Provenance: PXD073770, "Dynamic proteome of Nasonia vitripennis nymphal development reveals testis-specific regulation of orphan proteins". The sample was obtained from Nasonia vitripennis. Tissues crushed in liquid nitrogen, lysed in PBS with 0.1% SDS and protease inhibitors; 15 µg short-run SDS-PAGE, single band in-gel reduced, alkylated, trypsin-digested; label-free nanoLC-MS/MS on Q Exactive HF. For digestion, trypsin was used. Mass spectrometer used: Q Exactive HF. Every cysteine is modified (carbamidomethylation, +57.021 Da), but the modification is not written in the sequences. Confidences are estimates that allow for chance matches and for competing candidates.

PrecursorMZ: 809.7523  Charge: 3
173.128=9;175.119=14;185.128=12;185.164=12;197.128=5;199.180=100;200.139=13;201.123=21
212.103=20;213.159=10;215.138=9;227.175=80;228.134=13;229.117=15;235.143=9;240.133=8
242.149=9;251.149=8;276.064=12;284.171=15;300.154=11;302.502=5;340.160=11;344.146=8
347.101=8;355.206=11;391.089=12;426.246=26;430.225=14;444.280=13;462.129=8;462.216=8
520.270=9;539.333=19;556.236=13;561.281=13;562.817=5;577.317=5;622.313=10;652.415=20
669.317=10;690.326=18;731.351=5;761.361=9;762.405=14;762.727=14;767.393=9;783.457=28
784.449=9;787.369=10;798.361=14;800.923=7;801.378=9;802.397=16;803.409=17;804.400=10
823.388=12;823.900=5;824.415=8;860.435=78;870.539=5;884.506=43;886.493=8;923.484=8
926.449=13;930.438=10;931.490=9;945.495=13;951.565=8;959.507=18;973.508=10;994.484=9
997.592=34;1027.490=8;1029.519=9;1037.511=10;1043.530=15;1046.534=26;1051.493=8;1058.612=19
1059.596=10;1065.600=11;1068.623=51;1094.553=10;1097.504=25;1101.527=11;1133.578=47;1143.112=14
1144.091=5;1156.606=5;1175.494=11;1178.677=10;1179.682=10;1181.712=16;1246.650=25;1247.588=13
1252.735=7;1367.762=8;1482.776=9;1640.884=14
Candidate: IIVDCDAGTDDALALTMLIAAHK, 90%
Modifications: only the fixed ones
Calculated mass: 2426.2185 Da
Mass error: +6.8 ppm
Matched intensity: 36%
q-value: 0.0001
Neutral mass: 2426.235 Da
Order taken from the database: D4-A7, G8-T9, H22-K23
Peaks accounted for: 199.180: a2, 227.175: b2, 1068.623: y10, 884.506: y8, 997.592: y9, 783.457: y7, 426.246: y4, 652.415: y6, 539.333: y5, 1181.712: y11, 284.171: y2, 1640.884: y16, 391.089: int DCD, 355.206: y3, 1175.494: b11, 300.154: int DAL, 787.369: b7, 1482.776: y14, 347.101: int CDA, 1051.493: y20²⁺, 462.129: int DCDA, 1367.762: y13, 1252.735: y12